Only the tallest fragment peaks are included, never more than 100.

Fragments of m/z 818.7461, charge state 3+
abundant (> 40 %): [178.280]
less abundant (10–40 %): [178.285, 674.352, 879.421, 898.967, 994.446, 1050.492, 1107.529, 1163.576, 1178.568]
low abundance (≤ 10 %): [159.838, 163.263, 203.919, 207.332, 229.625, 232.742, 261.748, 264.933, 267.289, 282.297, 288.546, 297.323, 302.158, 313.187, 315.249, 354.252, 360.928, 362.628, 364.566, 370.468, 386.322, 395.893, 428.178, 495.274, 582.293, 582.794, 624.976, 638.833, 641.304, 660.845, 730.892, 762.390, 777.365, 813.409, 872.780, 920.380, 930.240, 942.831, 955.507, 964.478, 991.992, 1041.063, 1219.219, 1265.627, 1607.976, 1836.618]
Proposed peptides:
* LAQAVM(ox)YGAEIIAIDGNFDDALK	strong
Mods: oxidation on M6 | Chemical formula: C109H172N26O36S | Monoisotopic mass: 2453.2148 Da | Precursor error: +0.7 ppm | Protein: Threonine synthase (thrC, P04990)
Fragment matches: 313.187 -> b3, 879.421 -> y8, 994.446 -> y9, 1050.492 -> b10, 1107.529 -> y10, 1163.576 -> b11, 1178.568 -> y11

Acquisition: Organism of origin: Bacillus subtilis subsp. subtilis str. 168. Recorded for this sample: strain: 168; material: cells, soluble proteome; treatment: in-cell crosslinking with DSSO; extract: crosslinked peptides enriched by cation exchange and size exclusion chromatography. Peptides were produced with trypsin as the protease. The experiment used Orbitrap Fusion Lumos as its mass spectrometer.